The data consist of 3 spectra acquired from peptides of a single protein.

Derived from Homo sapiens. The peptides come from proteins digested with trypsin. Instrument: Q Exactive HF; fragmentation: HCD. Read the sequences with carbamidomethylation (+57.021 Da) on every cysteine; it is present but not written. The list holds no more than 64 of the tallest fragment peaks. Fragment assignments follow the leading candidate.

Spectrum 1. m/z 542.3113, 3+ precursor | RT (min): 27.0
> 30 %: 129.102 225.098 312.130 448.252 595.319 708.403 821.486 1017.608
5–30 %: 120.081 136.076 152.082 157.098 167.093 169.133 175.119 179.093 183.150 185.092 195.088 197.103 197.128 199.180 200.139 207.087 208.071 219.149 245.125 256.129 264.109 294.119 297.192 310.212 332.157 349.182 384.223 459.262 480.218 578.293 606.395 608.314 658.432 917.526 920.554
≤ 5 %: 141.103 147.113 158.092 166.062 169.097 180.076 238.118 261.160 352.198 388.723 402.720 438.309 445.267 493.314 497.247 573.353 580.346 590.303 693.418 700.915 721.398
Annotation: 225.098 b2; 595.319 y5; 708.403 y6; 1017.608 y9; 821.486 y7; 312.130 b3; 448.252 y4; 169.133 internal-PV-CO; 197.128 internal-PV; 297.192 internal-PAK; 349.182 y3; 920.554 y8; 120.081 imm F; 197.103 a2; 175.119 y1; 294.119 b3-H2O; 200.139 internal-AK; 310.212 internal-PVL; 256.129 internal-SPA; 384.223 internal-SPAK; 185.092 internal-SP; 332.157 y3-NH3; 157.098 internal-SP-CO; 917.526 b9; 480.218 b5; 608.314 b6; 207.087 b2-H2O; 459.262 b9²⁺; 606.395 internal-PAKPVL; 245.125 y2-NH3; 578.293 y5-NH3; 169.097 internal-PA; 402.720 b8²⁺; 238.118 internal-SPA-H2O; 493.314 internal-PAKPV; 700.915 y13²⁺; 261.160 internal-IF; 573.353 y10²⁺; 590.303 b6-H2O; 438.309 internal-KPVL; 158.092 y1-NH3; 141.103 internal-PA-CO
Peptide candidates:
* SHSPAKPVLIFVSSR	99%

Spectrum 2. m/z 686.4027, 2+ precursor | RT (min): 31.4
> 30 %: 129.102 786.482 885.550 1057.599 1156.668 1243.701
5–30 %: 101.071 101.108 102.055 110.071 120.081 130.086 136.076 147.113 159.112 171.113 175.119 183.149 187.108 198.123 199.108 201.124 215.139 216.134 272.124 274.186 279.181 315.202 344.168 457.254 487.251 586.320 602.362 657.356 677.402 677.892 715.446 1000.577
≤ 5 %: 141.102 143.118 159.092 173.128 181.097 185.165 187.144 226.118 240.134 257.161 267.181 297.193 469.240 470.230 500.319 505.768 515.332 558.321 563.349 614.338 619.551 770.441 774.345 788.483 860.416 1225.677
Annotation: 1057.599 y10; 1243.701 y12; 786.482 y7; 885.550 y8; 1156.668 y11; 175.119 y1; 715.446 y6; 602.362 y5; 1000.577 y9; 487.251 b5; 101.108 a1; 216.134 b2; 198.123 b2-H2O; 677.892 precursor-NH3²⁺; 315.202 b3; 677.402 precursor-H2O²⁺; 199.108 b2-NH3; 586.320 b6; 159.112 internal-SV-CO; 101.071 imm Q; 187.108 internal-SV; 201.124 internal-LS; 274.186 y2; 657.356 b7; 272.124 internal-VGD; 171.113 internal-VA; 297.193 b3-H2O; 770.441 b8; 558.321 a6; 515.332 y4; 469.240 b5-H2O; 257.161 y2-NH3; 143.118 internal-VA-CO; 173.128 internal-LS-CO
Peptide candidates:
* KSVGDVALSQIVR	99%

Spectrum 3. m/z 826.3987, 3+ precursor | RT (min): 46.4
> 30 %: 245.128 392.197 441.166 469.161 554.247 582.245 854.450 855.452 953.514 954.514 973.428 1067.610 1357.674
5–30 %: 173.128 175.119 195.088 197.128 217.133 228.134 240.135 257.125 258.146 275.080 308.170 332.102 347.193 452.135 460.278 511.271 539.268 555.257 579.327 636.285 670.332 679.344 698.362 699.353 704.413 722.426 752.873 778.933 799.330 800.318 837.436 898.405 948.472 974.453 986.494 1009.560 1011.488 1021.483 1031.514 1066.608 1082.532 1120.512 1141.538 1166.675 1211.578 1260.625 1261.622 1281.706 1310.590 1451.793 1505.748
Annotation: 469.161 b4; 582.245 b5; 1357.674 y12; 441.166 a4; 392.197 internal-PFF; 554.247 a5; 973.428 b8; 1031.514 y9; 679.344 y12²⁺; 948.472 y16²⁺; 837.436 y7; 258.146 y2-H2O; 347.193 y3; 752.873 y13²⁺; 452.135 b4-NH3; 460.278 y4; 1120.512 b9; 275.080 b2; 1261.622 y11 iso1; 1260.625 y11; 539.268 internal-PFFF; 332.102 b3; 670.332 y12-H2O²⁺; 308.170 internal-GHI
Peptide candidates:
* NCGHIPFFFPTQGHDYVLAEK	99%

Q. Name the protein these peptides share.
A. Activating signal cointegrator 1 complex subunit 3 (ASCC3, Q8N3C0).